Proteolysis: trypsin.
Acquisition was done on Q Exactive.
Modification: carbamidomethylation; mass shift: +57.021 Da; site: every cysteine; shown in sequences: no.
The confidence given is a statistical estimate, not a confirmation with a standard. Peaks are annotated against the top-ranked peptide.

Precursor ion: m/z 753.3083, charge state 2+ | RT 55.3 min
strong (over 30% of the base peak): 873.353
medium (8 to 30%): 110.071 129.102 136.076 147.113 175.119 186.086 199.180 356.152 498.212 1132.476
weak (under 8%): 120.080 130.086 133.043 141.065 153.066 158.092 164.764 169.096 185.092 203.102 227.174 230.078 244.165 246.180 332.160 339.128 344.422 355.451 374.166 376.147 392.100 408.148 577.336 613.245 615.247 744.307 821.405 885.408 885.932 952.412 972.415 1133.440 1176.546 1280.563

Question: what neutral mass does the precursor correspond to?
(m/z − 1.00728) × 2 = 1504.602 Da.

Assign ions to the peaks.
133.043 [imm(C(cam))]; 136.076 [imm(Y)]; 158.092 [a2+]; 175.119 [y1+]; 186.086 [b2+]; 356.152 [b4-H2O+]; 374.166 [b4+]; 376.147 [int(PYD)]; 498.212 [y3+]; 613.245 [y4+]; 615.247 [b6-H2O+]; 744.307 [p-H2O++]; 873.353 [y6+]; 972.415 [y7+]

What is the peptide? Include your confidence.
QGSTCVPYDYCR [very high, 99%]